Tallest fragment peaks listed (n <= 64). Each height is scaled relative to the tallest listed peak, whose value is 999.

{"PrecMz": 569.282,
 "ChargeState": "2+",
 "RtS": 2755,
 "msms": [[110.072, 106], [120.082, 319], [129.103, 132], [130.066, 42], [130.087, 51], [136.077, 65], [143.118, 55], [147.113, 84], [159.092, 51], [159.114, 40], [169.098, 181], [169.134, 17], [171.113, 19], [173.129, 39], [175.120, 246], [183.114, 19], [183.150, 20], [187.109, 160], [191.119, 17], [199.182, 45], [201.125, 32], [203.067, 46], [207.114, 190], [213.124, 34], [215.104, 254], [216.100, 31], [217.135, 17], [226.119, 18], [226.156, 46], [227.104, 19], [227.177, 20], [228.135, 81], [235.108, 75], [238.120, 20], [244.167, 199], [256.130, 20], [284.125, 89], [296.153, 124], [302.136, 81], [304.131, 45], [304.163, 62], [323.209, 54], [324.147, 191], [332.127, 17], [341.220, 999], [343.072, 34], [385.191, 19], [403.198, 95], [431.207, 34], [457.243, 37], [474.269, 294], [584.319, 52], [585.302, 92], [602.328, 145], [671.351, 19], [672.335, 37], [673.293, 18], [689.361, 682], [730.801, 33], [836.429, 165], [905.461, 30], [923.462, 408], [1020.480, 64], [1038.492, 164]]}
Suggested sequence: VDSFSQGLER (confidence 99%)
Mods: none | Backbone bonds with an ion: 8 of 9 | Residues the ladder does not order: G7-L8
Annotated peaks: 689.361 (y6); 923.462 (y8); 120.082 (imm. F); 474.269 (y4); 215.104 (b2); 175.120 (y1); 207.114 (internal SF-CO); 836.429 (y7); 1038.492 (y9); 187.109 (a2); 602.328 (y5); 585.302 (y5-NH3); 284.125 (b3-H2O); 302.136 (b3); 235.108 (internal SF); 1020.480 (y9-H2O); 304.163 (y2); 143.118 (internal GL-CO); 584.319 (y5-H2O); 203.067 (internal DS); 457.243 (y4-NH3); 672.335 (y6-NH3); 216.100 (internal SQ); 905.461 (y8-H2O); 171.113 (internal GL); 671.351 (y6-H2O)

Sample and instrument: Organism: Homo sapiens. Precursor fragmentation: HCD.